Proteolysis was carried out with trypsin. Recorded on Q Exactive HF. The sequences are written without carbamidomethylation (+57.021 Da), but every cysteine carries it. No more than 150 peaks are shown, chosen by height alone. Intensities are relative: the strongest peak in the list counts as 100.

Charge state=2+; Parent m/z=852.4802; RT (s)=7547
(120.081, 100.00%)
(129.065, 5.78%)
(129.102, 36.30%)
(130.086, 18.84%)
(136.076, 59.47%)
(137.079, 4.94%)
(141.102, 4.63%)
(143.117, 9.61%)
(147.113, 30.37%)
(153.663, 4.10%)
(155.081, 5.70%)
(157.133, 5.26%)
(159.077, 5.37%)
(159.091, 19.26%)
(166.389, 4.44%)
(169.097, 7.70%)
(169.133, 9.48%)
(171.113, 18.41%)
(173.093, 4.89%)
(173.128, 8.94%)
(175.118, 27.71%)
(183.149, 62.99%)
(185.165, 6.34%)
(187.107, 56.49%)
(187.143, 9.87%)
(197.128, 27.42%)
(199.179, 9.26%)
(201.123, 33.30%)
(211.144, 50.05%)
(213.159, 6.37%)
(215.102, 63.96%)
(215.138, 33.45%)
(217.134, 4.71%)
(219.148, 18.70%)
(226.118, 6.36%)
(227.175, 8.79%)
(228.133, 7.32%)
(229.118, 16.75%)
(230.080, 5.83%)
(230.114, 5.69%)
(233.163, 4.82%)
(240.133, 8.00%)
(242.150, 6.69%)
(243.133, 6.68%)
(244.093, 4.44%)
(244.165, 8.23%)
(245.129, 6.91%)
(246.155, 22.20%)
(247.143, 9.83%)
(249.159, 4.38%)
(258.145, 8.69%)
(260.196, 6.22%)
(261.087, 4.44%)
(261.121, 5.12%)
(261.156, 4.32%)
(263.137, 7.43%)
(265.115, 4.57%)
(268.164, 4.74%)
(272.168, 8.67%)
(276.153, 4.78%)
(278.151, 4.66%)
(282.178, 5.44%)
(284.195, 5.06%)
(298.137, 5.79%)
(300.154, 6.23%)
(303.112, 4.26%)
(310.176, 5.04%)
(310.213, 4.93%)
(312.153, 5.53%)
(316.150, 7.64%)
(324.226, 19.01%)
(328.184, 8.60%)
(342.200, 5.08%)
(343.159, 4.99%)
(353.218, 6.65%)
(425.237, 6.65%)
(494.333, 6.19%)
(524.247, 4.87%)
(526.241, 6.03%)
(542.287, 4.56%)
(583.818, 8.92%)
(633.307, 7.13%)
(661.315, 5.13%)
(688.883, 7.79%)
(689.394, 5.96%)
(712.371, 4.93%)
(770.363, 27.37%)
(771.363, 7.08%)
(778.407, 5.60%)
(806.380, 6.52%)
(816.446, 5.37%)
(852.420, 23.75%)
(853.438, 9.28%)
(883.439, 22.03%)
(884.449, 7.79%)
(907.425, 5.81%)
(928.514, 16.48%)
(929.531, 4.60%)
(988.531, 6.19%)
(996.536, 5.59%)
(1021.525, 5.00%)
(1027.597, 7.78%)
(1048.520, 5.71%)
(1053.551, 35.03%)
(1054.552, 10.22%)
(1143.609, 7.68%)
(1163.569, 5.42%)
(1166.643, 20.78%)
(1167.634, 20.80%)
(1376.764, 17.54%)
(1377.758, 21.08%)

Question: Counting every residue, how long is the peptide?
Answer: 15 residues in total.

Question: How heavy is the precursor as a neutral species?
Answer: Applying (m/z − 1.00728) × 2 yields 1702.946 Da.

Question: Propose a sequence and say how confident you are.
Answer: {"DVLPILGIIHDELEK": 0.99}

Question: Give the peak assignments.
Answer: 215.10 b2, 187.11 a2, 129.10 y1-H2O, 1053.55 y9, 147.11 y1, 770.36 y6, 883.44 y7, 1377.76 y12 isotope, 1166.64 y10, 324.23 int(LPI), 130.09 y1-NH3, 1376.76 y12, 1054.55 y9 isotope, 583.82 y10^2, 258.15 y2-H2O, 328.18 b3, 688.88 y12^2, 884.45 y7 isotope, 633.31 y5, 771.36 y6 isotope, 425.24 b4, 494.33 int(PILGI), 996.54 y8, 284.20 int(ILG), 310.18 b3-H2O, 310.21 int(VLP), 276.15 y2

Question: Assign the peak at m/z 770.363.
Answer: The peak at m/z 770.363 belongs to y6, i.e. the last 6 residues (HDELEK), charge 1+.

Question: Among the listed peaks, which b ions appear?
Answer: b2, b3 and b4.

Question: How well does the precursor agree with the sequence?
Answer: Error -2.8 ppm vs. calculated m/z 852.4825.